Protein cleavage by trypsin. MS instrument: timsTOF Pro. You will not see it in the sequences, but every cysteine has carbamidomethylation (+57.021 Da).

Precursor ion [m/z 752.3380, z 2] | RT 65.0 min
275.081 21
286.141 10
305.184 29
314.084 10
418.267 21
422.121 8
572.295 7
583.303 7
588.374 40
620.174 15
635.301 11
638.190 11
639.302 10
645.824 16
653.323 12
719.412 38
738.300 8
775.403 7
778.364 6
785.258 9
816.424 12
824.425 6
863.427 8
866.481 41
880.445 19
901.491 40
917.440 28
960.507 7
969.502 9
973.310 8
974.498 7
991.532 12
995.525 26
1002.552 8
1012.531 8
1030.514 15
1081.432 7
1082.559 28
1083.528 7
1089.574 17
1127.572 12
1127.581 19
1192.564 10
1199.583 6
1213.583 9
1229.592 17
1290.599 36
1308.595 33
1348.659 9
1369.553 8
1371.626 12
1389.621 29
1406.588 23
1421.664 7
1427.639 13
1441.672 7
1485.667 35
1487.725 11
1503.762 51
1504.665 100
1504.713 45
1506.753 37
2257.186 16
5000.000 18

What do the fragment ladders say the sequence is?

The precursor has m/z 752.3380 and charge 2+, which gives a neutral mass of 1502.661 Da.

y ladder from the C-terminus, baseline water + proton = 19.018:
y ion 305.184: +286.166 = a stretch that the mass alone does not identify
y ion 418.267: +113.083 = L/I
y ion 588.374: +170.107 = possibly A + V, or G + L/I
y ion 719.412: +131.038 = M
y ion 866.481: +147.069 = F
y ion 995.525: +129.044 = E
y ion 1082.559: +87.034 = S
y ion 1229.592: +147.033 = M(+15.99)
y ion 1389.621: +160.029 = C(+57.02)
MH+ minus the last y ion: 114.05 = N

Starting from a proton (1.007), the b series reads from the N-terminus:
b2 275.081: +274.074 = possibly C(+57.02) + N
b3 422.121: +147.040 = M(+15.99)
b5 638.190: +216.069 = possibly D + T, or E + S
b6 785.258: +147.068 = F
b8 973.310: +188.052 = possibly G + M

Given the precursor mass, the b ion at 973.310 and the y ion at 588.374 break bonds that are 57.01 apart: G
Given the precursor mass, the b ion at 973.310 and the y ion at 418.267 break bonds that are 113.10 apart: L/I

The steps fix NCM(ox)SEFMGLL[286.166 Da], where a mass stands for residues that they leave open. Read L as L or I.

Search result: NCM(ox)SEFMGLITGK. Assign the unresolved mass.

Gap 286.166 -> TGK (286.164)
Its calculated mass is 1502.657 Da, and the precursor gives 1502.661.

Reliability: 0.99
Annotation: b2+ 275.081 | y3+ 305.184 | y4+ 418.267 | b3+ 422.121 | y6+ 588.374 | b5-H2O+ 620.174 | b5+ 638.190 | y7+ 719.412 | b6+ 785.258 | y8+ 866.481 | b8+ 973.310 | y9+ 995.525 | y10+ 1082.559 | y11+ 1229.592 | y12-H2O+ 1371.626 | y12+ 1389.621